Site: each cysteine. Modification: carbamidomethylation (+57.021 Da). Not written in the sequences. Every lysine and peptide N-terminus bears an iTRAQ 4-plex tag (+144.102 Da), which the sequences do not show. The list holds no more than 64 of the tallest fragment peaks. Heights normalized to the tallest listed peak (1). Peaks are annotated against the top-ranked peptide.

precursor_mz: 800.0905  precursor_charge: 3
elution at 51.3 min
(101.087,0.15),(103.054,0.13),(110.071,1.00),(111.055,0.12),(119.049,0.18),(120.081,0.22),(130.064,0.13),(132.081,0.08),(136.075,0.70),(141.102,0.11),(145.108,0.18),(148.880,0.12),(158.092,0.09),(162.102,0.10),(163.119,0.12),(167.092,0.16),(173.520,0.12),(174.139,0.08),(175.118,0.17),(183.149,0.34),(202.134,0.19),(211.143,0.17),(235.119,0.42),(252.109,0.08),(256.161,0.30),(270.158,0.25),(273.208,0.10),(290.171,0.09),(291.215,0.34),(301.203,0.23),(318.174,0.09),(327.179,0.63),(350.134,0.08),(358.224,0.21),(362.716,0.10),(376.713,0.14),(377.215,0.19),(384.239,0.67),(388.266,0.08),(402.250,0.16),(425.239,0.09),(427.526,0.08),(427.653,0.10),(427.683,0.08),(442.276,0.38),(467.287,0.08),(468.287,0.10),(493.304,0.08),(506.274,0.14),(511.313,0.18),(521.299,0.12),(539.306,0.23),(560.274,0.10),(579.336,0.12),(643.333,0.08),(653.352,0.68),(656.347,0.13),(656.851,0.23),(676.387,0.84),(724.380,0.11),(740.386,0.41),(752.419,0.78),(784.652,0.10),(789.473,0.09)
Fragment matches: 175.12 (y1), 506.27 (y4), 643.33 (y5), 740.39 (y6), 202.13 (b1), 301.20 (b2), 402.25 (b3), 539.31 (b4), 270.16 (b4^2), 653.35 (b5), 327.18 (b5^2), 752.42 (b6), 376.71 (b6^2), 425.24 (b7^2), 656.35 (b11^2), 158.09 (y1-NH3), 442.28 (y4-CH4SO), 579.34 (y5-CH4SO), 676.39 (y6-CH4SO), 789.47 (y7-CH4SO), 384.24 (b3-H2O), 521.30 (b4-H2O), 318.17 (b5-H2O^2), 174.14 (a1), 273.21 (a2), 511.31 (a4), 183.15 (int. PI-CO), 211.14 (int. PI), 235.12 (int. PH), 252.11 (int. HN), 350.13 (int. YEG), 560.27 (int. PIYEG), 110.07 (H immonium), 136.08 (Y immonium), 145.11 (tag ion)
Best hit: GVTHNVPIYEGYALPHAIM(+15.99)R - 98%
Mods: oxidation on M19
Bond coverage: 12 of 19
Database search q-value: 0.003
Precursor neutral mass: 2397.250 Da
Cleavage: one end was not made by the enzyme

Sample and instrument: The analysed material came from Homo sapiens. Sample conditions: material: brain vessel tissue; groups in itraq mix: control and three intracranial aneurysm subgroups (pooled). The protease used was trypsin. Instrument: LTQ Orbitrap, HCD.